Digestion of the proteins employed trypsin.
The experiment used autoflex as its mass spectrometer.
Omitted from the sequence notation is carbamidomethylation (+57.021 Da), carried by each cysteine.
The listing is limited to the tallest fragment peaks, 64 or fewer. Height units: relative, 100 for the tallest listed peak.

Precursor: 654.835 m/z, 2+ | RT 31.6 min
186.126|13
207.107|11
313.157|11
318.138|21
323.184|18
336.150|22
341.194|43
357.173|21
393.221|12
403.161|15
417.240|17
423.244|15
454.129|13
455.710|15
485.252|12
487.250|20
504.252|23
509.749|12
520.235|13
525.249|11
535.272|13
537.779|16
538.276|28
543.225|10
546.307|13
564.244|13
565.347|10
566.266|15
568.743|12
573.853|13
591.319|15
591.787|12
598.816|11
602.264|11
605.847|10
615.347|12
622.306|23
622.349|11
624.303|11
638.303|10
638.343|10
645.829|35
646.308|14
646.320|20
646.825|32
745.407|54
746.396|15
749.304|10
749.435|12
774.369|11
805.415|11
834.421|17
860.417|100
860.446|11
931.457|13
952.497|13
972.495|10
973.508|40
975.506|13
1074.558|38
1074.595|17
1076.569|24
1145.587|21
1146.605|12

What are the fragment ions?
a2: 207.107
b3-H2O: 318.138
b3: 336.150
y3: 341.194
int(LDQ): 357.173
y8^2: 487.250
y4: 504.252
int(DQIY): 520.235
y9^2: 537.779
prec-H2O^2: 645.829
prec-NH3^2: 646.320
y6: 745.407
b7: 805.415
y7: 860.417
y8: 973.508
y9: 1074.558
y10: 1145.587

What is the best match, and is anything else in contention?
1) YATLDQIYHGK (99%)

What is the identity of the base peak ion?
You are looking at y7 at m/z 860.417, which corresponds to the last 7 residues (DQIYHGK), charge 1+.

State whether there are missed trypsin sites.
Missed sites: 0.